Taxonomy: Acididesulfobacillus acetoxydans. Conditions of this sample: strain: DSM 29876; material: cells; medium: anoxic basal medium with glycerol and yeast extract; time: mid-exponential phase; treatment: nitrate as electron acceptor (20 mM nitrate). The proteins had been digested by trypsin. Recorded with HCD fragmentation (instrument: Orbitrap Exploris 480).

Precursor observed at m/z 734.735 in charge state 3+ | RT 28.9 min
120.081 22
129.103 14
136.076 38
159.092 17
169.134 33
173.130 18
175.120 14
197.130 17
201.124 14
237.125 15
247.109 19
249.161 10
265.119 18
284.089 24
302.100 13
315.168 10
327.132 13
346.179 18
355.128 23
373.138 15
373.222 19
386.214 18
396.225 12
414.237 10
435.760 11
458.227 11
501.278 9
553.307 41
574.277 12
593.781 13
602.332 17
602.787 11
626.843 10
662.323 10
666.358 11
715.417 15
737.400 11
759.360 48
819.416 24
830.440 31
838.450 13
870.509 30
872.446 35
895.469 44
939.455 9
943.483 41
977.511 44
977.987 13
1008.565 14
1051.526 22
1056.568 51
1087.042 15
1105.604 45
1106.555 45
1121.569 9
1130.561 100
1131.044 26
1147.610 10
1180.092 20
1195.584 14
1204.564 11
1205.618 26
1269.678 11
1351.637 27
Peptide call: RFPNVVAQAYWPKEEVLR (prob. 0.60)
Precursor neutral mass: 2201.183 Da
Peak annotations: {"175.120": "y1", "870.509": "y7", "435.760": "y7++", "1056.568": "y8", "895.469": "b8-NH3", "120.081": "immonium F", "136.076": "immonium Y", "159.092": "immonium W"}
Probable co-eluting peptide: YTVEFDLTQPTR (2+, m/z 735.37): b2 265.119, y3 373.222, y4 501.278, y7 830.440, y8 977.511, y9 1106.555, y10 1205.618